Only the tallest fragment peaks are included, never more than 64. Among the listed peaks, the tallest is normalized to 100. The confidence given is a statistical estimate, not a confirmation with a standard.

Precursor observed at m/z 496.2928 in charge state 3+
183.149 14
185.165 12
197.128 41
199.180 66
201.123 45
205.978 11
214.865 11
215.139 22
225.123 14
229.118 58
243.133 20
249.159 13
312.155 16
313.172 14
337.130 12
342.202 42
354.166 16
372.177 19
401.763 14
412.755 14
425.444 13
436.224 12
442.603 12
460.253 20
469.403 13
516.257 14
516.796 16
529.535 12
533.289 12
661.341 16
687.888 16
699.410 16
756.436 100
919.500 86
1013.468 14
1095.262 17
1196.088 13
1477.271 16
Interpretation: LLDLLYGGPLREK (90%)
Error: +0.7 ppm | Bond coverage: 5 of 12 | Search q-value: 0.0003 | Protein match: Phosphoenolpyruvate carboxylase (ppc, Q8KBZ2) | Neutral mass: 1485.857 Da | Stretches of unproven order: L1-D3, G8-K13
Interpreted peaks: a2 at 199.180, b3 at 342.202, y8^2 at 460.253, y9^2 at 516.796, y6 at 699.410, y7 at 756.436, y8 at 919.500

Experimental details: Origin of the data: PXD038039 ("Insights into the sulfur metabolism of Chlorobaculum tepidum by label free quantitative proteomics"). Sample from Chlorobaculum tepidum TLS. Sample details: material: whole cell lysate; time: 40 hours post incubation. Protein digestion was performed with trypsin. Fragmented using HCD.